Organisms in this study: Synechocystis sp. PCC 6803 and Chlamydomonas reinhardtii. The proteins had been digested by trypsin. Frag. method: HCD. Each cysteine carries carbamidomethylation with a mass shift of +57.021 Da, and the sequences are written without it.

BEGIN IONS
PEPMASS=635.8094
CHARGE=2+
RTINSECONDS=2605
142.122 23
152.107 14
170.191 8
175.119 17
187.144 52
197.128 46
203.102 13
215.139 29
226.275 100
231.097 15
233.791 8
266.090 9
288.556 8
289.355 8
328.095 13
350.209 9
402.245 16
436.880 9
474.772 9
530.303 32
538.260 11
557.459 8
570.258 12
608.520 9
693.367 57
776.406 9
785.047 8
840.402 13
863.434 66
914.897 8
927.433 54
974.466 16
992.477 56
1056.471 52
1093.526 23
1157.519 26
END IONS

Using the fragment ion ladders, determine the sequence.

The precursor at m/z 635.8094 with charge 2+ has a neutral mass of 1269.604 Da.

y ladder as read from the C-terminus, with water plus a proton (19.018) as the base:
y1 175.119: +156.101 = R
y3 402.245: +227.126 = a gap that may be A + R, or L/I + N, or Q + V (this step gives no order)
y4 530.303: +128.058 = Q
y5 693.367: +163.064 = Y
y6 840.402: +147.035 = M(+15.99)
y7 927.433: +87.031 = S
y8 1056.471: +129.038 = E
y9 1157.519: +101.048 = T
The gap from the last y ion to the whole peptide (MH+) is 113.09, which corresponds to L/I

Putting the steps together: LTESM(+15.99)YQ(227.126 Da)R. This is not a full sequence. L stands for leucine or isoleucine, which have the same mass.

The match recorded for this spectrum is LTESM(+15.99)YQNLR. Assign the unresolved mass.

The gap of 227.126 is NL, calculated 227.127.
The whole peptide comes to 1269.602 Da, against 1269.604 measured.

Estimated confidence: high
Matched peaks:
175.119: y1
187.144: a2
197.128: b2-H2O
203.102: int. TE-CO
215.139: b2
231.097: int. TE
402.245: y3
530.303: y4
570.258: y9-H2O²⁺
693.367: y5
776.406: y6-CH4SO
840.402: y6
863.434: y7-CH4SO
927.433: y7
992.477: y8-CH4SO
1056.471: y8
1093.526: y9-CH4SO
1157.519: y9